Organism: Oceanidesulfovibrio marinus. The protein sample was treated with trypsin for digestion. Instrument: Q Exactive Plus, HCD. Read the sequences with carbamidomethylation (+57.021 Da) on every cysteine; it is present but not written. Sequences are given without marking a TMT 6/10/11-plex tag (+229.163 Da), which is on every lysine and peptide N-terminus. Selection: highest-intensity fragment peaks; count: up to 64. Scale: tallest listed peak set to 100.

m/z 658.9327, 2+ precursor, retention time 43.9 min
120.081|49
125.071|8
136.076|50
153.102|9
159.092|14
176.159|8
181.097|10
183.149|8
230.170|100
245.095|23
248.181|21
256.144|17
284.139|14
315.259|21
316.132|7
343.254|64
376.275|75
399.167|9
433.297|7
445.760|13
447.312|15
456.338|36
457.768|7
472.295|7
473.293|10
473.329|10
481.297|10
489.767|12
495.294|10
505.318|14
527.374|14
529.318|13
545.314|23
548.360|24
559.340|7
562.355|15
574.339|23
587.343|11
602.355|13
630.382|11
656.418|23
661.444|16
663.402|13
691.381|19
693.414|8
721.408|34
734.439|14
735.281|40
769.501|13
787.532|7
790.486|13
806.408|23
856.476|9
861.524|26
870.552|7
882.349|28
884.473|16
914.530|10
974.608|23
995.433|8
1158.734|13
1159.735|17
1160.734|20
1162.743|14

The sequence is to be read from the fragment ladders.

Precursor neutral mass is 1315.851 Da (m/z 658.9327, charge state 2+).

y fragments, read from the C-terminus, starting with one water and one proton (19.018):
y1 376.275: +357.257 = K(+229.16)
y2 447.312: +71.037 = A
y3 548.360: +101.048 = T
y4 661.444: +113.084 = L/I
y5 790.486: +129.042 = E
y6 861.524: +71.038 = A
y7 974.608: +113.084 = L/I
Going from the last y ion to the whole peptide (MH+): 342.25 = L/I with the terminal +229.16

b series, read from the N-terminus, beginning at a proton (1.007):
b1 343.254: +342.247 = L/I with the terminal +229.16
b2 456.338: +113.084 = L/I
b3 527.374: +71.036 = A
b4 656.418: +129.044 = E
b5 769.501: +113.083 = L/I
b6 870.552: +101.051 = T
What remains between the final b ion and the whole peptide (MH+, less water)? 428.30 = a gap (could be A + K(+229.16), in either order)

Result: LIAEITAK, 1315.848 Da (calculated). Telling L from I takes more than these masses.

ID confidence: 0.99
Ion assignments: y1 +K = 376.275; y2 +A = 447.312; y3 +T = 548.360; y4 +I = 661.444; y5 +E = 790.486; y6 +A = 861.524; y7 +I = 974.608; b1 +L = 343.254; b2 +I = 456.338; b3 +A = 527.374; b4 +E = 656.418; b5 +I = 769.501; b6 +T = 870.552; a1 = 315.259; whole tag = 230.170